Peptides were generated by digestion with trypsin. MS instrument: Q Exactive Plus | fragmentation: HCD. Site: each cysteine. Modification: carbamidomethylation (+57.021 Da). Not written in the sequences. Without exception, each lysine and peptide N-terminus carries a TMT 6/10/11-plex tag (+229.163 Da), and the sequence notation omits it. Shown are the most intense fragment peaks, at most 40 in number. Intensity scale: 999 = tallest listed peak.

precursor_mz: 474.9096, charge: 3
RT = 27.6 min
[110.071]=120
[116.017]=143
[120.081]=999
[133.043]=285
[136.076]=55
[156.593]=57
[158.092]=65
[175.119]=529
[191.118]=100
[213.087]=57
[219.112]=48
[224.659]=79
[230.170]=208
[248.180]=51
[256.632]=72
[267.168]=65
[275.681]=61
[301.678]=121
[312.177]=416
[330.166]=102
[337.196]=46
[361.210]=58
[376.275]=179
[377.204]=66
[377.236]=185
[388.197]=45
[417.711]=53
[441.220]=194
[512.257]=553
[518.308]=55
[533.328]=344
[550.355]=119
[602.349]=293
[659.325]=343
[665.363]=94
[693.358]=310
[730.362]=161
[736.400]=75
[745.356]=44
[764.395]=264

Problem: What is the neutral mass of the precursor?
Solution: Subtract 1.00728 from the m/z and multiply the result by 3: 1421.707 Da.

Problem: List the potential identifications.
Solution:
1. FVGCAFAEHR: near certain

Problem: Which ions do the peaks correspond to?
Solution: {"y1 +R": 175.119, "y2 +H": 312.177, "y2^2": 156.593, "y3 +E": 441.220, "y4 +A": 512.257, "y4^2": 256.632, "y5 +F": 659.325, "y5^2": 330.166, "y6 +A": 730.362, "b1 +F": 377.236, "b3 +VG": 533.328, "b4 +C": 693.358, "b5 +A": 764.395, "y1-NH3": 158.092, "a4": 665.363, "a5": 736.400, "AF-CO internal": 191.118, "AF internal": 219.112, "Imm-H": 110.071, "Imm-F": 120.081, "Imm-C(cam)": 133.043, "whole tag": 230.170}